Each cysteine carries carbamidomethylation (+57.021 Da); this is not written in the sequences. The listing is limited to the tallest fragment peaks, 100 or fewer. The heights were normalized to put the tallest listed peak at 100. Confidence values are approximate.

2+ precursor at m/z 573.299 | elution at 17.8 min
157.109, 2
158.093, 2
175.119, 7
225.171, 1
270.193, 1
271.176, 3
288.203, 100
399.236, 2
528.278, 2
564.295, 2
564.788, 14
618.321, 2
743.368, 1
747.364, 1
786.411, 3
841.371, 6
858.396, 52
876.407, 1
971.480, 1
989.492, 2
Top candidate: RIEEGSADLR
Confidence in the match: firm, 99%
Molecular formula: C46H80N16O18; Theoretical neutral mass: 1144.5836 Da; Observed mass: 1144.583 Da; Order not shown by the fragments: G5-A7
Fragment matches:
288.203 y2
858.396 b8
564.788 precursor-NH3++
175.119 y1
841.371 b8-NH3
271.176 y2-NH3
528.278 b4
399.236 b3
564.295 precursor-H2O++
618.321 y6
989.492 y9
157.109 y1-H2O
158.093 y1-NH3
747.364 y7
971.480 b9
743.368 b7
876.407 y8
270.193 b2

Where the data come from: The sample: run type: standard. The peptide ions were fragmented by HCD. No biological sample was used; the peptides were synthesised.